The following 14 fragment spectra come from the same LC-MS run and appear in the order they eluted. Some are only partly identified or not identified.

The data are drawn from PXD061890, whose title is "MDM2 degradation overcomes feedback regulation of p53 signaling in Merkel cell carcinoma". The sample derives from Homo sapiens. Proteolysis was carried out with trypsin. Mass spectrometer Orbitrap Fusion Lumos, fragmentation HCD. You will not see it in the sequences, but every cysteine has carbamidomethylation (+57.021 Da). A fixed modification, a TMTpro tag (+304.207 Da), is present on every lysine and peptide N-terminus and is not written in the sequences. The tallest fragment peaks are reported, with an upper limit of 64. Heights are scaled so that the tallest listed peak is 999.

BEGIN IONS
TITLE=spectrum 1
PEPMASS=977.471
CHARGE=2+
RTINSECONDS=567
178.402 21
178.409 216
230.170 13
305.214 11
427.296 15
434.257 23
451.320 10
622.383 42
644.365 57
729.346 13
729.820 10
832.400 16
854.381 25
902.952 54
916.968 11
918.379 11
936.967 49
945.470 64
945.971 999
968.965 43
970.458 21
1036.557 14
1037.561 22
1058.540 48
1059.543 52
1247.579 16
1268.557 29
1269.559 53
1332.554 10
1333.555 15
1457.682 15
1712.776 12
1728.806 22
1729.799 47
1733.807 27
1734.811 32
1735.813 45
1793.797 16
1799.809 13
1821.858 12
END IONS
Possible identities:
- EAM[Oxidation]EDGEIDGNK with a sodium ion in place of a proton (+21.982 Da); the site is not settled 0.40
Annotated peaks: y1 (451.32), y3 (622.38), y7 (1058.54), b1 (434.26), b9 (1332.55), b5-CH4SO (832.40), b9-CH4SO (1268.56), parent-CH4SO++ (945.47), whole tag (305.21), y7 isotope (1059.54), b9 isotope (1333.56)

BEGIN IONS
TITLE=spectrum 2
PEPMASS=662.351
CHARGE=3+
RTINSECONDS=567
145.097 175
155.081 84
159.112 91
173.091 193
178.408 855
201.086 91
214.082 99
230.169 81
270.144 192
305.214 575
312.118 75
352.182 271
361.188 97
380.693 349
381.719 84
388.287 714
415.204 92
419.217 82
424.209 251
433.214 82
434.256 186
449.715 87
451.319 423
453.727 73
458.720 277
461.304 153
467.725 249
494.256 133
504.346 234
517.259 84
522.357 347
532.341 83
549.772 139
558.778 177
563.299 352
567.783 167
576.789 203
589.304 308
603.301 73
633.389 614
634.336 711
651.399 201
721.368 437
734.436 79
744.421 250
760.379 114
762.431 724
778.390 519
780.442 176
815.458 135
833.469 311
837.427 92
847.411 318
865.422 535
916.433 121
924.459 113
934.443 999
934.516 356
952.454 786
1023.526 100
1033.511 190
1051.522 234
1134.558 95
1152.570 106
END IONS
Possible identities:
- EEASGSSVTAE[Dehydrated]EAK 0.70
- EEASGSSVTAEE[Dehydrated]AK 0.20
Annotated peaks for the leading candidate: y1 (451.32), y2 (522.36), y3 (651.40), y4 (762.43), y4++ (381.72), y5 (833.47), y6 (934.52), b1 (434.26), b2 (563.30), b3 (634.34), b4 (721.37), b5 (778.39), b6 (865.42), b7 (952.45), b8 (1051.52), b9 (1152.57), y2-H2O (504.35), y3-H2O (633.39), y4-H2O (744.42), y5-H2O (815.46), b5-H2O (760.38), b6-H2O (847.41), b7-H2O (934.44), b8-H2O (1033.51), b9-H2O (1134.56), a6 (837.43), a7 (924.46), a8 (1023.53), internal TA-CO (145.10), internal TA-H2O (155.08), internal TA (173.09), internal EA (201.09), internal AE[Dehydrated]E (312.12), whole tag (305.21)

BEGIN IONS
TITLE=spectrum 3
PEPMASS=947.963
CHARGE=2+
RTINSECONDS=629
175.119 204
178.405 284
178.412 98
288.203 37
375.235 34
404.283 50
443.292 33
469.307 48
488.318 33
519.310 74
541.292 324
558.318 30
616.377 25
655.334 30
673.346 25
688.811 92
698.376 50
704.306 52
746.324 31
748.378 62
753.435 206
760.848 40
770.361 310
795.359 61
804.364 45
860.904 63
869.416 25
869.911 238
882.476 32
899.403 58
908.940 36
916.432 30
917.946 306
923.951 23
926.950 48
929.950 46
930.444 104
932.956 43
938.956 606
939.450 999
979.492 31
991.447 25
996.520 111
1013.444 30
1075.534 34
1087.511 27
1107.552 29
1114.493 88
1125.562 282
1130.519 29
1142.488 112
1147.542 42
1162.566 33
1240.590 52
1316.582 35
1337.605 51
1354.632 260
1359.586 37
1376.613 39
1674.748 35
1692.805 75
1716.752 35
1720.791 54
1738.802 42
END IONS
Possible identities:
- VDNDENEHQLSLR + a sodium ion in place of a proton (+21.982 Da) (site open) 0.90
Annotated peaks: y1 (175.12), y2 (288.20), y3 (375.24), y4 (488.32), y5 (616.38), y6 (753.44), y7 (882.48), y8 (996.52), y9 (1125.56), y10 (1240.59), y11 (1354.63), y12++ (746.32), b1 (404.28), b2 (541.29), b3 (655.33), b4 (770.36), b5 (899.40), b6 (1013.44), b7 (1142.49), b9++ (704.31), b10++ (760.85), b11++ (804.36), b12 (1720.79), b12++ (860.90), y8-NH3 (979.49), y9-H2O (1107.55), y11-NH3 (1337.61), b11-H2O++ (795.36), a7 (1114.49), a12 (1692.81), parent-H2O++ (938.96), parent-NH3++ (939.45)

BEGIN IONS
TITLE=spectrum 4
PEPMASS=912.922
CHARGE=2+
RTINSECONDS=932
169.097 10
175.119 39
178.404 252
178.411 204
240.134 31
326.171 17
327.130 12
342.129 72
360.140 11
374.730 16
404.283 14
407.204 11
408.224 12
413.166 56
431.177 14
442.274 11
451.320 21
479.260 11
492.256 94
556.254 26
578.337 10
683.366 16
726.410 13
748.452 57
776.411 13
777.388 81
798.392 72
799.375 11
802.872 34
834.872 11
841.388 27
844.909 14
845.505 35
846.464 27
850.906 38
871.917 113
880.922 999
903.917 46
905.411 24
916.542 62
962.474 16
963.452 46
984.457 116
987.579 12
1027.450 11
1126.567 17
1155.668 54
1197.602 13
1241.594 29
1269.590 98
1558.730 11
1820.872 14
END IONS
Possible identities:
- VGAEDADGIDM[Oxidation]AYR plus a sodium ion in place of a proton (+21.982 Da), site not determined 0.40
Annotated peaks: y1 (175.12), y4 (556.25), y7 (841.39), y9 (1027.45), b1 (404.28), b4 (683.37), b5 (798.39), b7 (984.46), b10 (1269.59), y4-CH4SO (492.26), y7-CH4SO (777.39), y9-CH4SO (963.45), a10 (1241.59), parent-CH4SO++ (880.92), parent-H2O++ (903.92)

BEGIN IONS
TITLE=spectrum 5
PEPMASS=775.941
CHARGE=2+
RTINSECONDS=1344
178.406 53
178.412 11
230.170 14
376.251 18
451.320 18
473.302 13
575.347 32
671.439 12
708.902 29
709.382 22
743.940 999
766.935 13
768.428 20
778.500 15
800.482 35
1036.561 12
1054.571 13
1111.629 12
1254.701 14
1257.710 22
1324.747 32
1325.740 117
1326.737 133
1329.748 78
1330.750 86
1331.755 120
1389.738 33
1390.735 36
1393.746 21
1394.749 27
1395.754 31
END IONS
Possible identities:
- ALM[Oxidation]DEVVK, carrying a sodium ion in place of a proton (+21.982 Da) at an undetermined site 0.40
Annotated peaks: y1 (451.32), y4 (800.48), b1 (376.25), y7-CH4SO (1111.63), b7-CH4SO (1036.56), parent-CH4SO++ (743.94), parent-H2O++ (766.94)

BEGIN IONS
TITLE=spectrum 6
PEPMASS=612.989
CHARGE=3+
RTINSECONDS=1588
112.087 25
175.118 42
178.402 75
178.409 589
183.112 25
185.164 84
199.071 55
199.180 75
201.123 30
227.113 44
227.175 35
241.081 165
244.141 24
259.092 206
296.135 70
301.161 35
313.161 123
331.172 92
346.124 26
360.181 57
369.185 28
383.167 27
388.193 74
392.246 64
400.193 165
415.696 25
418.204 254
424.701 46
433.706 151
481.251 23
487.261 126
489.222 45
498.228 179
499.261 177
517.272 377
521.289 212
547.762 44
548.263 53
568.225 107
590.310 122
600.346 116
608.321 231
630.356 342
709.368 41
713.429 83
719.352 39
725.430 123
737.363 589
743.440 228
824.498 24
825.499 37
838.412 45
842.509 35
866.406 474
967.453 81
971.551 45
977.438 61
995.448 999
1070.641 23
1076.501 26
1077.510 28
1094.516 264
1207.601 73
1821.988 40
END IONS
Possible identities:
- SESEEEVLLVSSS[Dehydrated]R 0.90
Elemental formula: C71[13C]7H130N18[15N]2O30
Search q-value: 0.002
Order taken from the database: none
Annotated peaks: y1 (175.12), y2 (244.14), y3 (331.17), y4 (418.20), y5 (517.27), y6 (630.36), y7 (743.44), y8 (842.51), y9 (971.55), b1 (392.25), b2 (521.29), b3 (608.32), b4 (737.36), b5 (866.41), b6 (995.45), b7 (1094.52), b8 (1207.60), y2-NH3 (227.11), y3-H2O (313.16), y4-H2O (400.19), y5-H2O (499.26), y7-H2O (725.43), y8-H2O (824.50), b3-H2O (590.31), b4-H2O (719.35), b6-H2O (977.44), b7-H2O (1076.50), a4 (709.37), a5 (838.41), a6 (967.45), internal LL-CO (199.18), internal LL (227.18), internal EE-H2O (241.08), internal EE (259.09), internal ESE (346.12), immonium R-NH3 (112.09), b7-H2O isotope (1077.51)

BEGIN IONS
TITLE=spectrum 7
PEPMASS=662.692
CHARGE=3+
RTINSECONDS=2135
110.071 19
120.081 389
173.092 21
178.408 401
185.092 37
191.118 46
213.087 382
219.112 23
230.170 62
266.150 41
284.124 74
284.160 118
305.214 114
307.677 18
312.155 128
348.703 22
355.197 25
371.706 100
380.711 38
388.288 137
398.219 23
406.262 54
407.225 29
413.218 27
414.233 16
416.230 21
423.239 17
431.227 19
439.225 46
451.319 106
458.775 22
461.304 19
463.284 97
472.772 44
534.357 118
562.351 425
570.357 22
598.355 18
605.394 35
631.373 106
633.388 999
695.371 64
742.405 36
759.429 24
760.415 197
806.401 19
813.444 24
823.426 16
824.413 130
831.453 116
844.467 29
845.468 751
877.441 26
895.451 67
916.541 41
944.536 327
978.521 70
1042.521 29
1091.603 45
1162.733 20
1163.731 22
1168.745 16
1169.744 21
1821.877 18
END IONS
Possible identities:
- TGVAPDVFAEN[Ammonia-loss]M[Oxidation]K 0.75
Annotated peaks: y1 (451.32), y2 (598.36), y3 (695.37), y4 (824.41), y5 (895.45), y6 (1042.52), b1 (406.26), b2 (463.28), b3 (562.35), b4 (633.39), b6 (845.47), b7 (944.54), b8 (1091.60), y3-CH4SO (631.37), y4-CH4SO (760.42), y4-H2O (806.40), y5-CH4SO (831.45), y5-H2O (877.44), y5-H2O++ (439.23), y6-CH4SO (978.52), a3 (534.36), a4 (605.39), a7 (916.54), internal PD-CO (185.09), internal FA-CO (191.12), internal PD (213.09), internal FA (219.11), internal APD (284.12), internal PDV (312.16), immonium F (120.08), whole tag (305.21)

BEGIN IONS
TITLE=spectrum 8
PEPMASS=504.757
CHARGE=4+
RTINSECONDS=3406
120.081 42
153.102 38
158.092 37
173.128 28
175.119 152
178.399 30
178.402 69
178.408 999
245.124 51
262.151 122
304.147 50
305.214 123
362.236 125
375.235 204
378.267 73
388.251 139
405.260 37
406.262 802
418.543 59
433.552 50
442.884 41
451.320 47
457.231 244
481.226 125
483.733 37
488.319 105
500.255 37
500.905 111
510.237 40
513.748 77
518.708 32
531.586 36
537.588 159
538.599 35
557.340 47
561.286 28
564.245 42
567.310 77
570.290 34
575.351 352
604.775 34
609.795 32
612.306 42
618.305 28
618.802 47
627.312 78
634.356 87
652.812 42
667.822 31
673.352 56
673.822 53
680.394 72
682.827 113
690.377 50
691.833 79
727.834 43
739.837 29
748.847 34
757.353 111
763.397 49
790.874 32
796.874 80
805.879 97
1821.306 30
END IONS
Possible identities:
- TPMENIGLQDSLLSR and a calcium ion in place of two protons (+37.947 Da), position not fixed by the fragments 0.90
Annotated peaks: y1 (175.12), y2 (262.15), y3 (375.24), y4 (488.32), y5 (575.35), y9++ (513.75), y10++ (570.29), y11++ (627.31), y12++ (691.83), y13++ (757.35), y14++ (805.88), b1 (406.26), b3 (634.36), b4 (763.40), y1-NH3 (158.09), y2-NH3 (245.12), y5-H2O (557.34), y10-H2O++ (561.29), y11-H2O++ (618.31), y11-NH3++ (618.80), y12-H2O++ (682.83), y14-H2O++ (796.87), a1 (378.27), parent-H2O++++ (500.26), whole tag (305.21)

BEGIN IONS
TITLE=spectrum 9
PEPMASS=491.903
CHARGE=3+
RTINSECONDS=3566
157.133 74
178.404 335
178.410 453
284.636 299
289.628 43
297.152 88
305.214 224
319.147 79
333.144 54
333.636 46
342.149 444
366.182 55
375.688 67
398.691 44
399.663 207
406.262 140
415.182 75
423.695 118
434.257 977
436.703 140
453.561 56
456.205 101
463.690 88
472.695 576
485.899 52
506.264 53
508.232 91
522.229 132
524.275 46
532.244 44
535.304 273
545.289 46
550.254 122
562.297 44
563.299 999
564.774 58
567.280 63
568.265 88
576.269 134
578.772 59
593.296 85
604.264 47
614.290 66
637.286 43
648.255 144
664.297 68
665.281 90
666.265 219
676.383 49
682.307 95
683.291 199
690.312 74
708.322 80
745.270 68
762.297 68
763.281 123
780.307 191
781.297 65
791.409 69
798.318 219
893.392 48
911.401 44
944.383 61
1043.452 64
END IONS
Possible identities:
- EELDDVIALD, carrying a calcium ion in place of two protons (+37.947 Da) at an undetermined site 0.90
Annotated peaks: y6 (683.29), y7 (798.32), y8 (911.40), b1 (434.26), b2 (563.30), b3 (676.38), b4 (791.41), b5 (944.38), b6 (1043.45), y6-H2O (665.28), y7-H2O (780.31), y8-H2O (893.39), b2-H2O (545.29), a1 (406.26), a2 (535.30), parent-H2O+++ (485.90), whole tag (305.21)

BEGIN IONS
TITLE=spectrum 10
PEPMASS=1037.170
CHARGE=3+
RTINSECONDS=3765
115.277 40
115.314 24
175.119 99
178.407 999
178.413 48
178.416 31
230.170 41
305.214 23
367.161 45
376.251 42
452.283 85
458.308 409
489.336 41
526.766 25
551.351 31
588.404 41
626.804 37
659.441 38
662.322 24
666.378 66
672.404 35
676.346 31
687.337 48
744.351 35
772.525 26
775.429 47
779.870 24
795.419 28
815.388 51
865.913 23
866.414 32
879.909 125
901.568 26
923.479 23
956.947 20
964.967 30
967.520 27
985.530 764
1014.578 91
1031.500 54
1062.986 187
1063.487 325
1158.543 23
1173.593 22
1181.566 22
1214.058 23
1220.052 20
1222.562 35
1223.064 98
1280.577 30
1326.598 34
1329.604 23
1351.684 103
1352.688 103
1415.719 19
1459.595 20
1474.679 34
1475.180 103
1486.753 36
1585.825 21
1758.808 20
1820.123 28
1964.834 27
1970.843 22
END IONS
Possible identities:
- FVDEQEEAAAAAAEPGPDPSEVDGLLR plus a sodium ion in place of a proton (+21.982 Da), site not determined 0.40
Annotated peaks: y1 (175.12), y4 (458.31), y6 (672.40), y9 (985.53), y13 (1351.68), y13++ (676.35), y20++ (964.97), y24++ (1222.56), y26++ (1329.60), b1 (452.28), b2 (551.35), b3 (666.38), b4 (795.42), b5 (923.48), b7 (1181.57), b14 (1758.81), y9-H2O (967.52), y24-NH3++ (1214.06), parent-NH3+++ (1031.50), internal PGPD (367.16), whole tag (305.21), y24++ isotope (1223.06), y13 isotope (1352.69)

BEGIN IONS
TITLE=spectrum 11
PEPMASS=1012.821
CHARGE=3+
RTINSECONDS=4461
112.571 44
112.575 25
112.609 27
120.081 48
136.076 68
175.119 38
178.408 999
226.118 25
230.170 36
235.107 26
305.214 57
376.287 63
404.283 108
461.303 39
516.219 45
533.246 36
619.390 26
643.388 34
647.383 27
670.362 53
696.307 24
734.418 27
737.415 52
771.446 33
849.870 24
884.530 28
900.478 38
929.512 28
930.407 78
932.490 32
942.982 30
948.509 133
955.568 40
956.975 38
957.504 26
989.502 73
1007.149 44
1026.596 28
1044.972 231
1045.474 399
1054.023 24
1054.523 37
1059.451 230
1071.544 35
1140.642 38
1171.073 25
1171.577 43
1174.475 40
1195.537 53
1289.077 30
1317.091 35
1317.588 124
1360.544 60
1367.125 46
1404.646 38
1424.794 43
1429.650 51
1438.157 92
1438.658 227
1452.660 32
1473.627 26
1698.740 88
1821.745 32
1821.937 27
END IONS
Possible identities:
- VGWSVDFSRPQLGEDEFSYGFD[Dehydrated]GR 0.85
Elemental formula: C132[13C]7H195N33[15N]2O42
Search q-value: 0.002
Order taken from the database: V5-D6, F7-R9, P10-Q11, G13-E14, F17-S18, G20-G23
Annotated peaks: y1 (175.12), y5 (533.25), y6 (696.31), y8 (930.41), y9 (1059.45), y10 (1174.48), y12 (1360.54), y13 (1473.63), y15 (1698.74), y15++ (849.87), y18++ (1044.97), y21++ (1195.54), y23++ (1317.09), b1 (404.28), b2 (461.30), b3 (647.38), b4 (734.42), b6 (948.51), b15++ (989.50), b16++ (1054.02), b18++ (1171.07), y5-NH3 (516.22), a1 (376.29), a3 (619.39), parent-NH3+++ (1007.15), immonium F (120.08), immonium Y (136.08), whole tag (305.21), y18++ isotope (1045.47), b16++ isotope (1054.52), b18++ isotope (1171.58)

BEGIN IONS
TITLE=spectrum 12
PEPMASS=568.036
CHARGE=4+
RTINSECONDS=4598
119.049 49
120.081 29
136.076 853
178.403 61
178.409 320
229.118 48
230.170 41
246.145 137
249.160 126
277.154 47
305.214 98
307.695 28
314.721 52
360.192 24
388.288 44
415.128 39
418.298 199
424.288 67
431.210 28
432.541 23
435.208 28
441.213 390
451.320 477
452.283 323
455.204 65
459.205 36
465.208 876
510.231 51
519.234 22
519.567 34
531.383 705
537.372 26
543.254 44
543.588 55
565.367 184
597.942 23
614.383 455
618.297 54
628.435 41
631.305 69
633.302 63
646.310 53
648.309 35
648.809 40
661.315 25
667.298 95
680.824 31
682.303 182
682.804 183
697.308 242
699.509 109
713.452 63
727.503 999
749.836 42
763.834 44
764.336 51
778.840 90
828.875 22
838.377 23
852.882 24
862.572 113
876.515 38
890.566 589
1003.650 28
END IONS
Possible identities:
- FIPCSPFSDYVYK, carrying a calcium ion in place of two protons (+37.947 Da) at an undetermined site 0.90
Annotated peaks: y1 (451.32), y2 (614.38), y2++ (307.70), y3 (713.45), y4 (876.52), y8++ (680.82), y11++ (852.88), b1 (452.28), b2 (565.37), a1 (424.29), a2 (537.37), immonium F (120.08), immonium Y (136.08), whole tag (305.21)

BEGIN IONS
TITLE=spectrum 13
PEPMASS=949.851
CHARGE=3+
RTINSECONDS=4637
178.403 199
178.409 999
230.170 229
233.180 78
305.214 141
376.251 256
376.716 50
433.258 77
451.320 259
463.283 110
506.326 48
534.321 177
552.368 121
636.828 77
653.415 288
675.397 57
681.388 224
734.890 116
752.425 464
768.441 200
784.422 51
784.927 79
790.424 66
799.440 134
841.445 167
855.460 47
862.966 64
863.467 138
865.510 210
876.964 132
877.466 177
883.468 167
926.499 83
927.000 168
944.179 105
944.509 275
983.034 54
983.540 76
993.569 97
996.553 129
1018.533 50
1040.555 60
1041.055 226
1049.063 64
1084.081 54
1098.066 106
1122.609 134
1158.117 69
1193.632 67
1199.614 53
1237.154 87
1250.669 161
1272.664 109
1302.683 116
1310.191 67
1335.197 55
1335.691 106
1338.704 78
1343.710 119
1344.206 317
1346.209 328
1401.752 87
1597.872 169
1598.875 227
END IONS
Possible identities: unknown

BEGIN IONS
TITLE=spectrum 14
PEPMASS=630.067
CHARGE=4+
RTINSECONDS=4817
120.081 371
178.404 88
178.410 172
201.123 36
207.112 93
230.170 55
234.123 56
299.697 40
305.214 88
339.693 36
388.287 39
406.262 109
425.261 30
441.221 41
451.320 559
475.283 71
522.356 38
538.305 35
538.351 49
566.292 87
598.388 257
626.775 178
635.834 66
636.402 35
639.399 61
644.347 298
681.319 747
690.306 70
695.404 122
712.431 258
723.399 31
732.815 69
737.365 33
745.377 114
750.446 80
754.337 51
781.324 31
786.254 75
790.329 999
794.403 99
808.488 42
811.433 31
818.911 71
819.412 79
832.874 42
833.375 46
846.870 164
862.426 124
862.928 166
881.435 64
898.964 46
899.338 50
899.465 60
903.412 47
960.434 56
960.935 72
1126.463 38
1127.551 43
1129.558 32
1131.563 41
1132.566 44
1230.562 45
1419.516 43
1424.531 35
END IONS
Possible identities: unidentified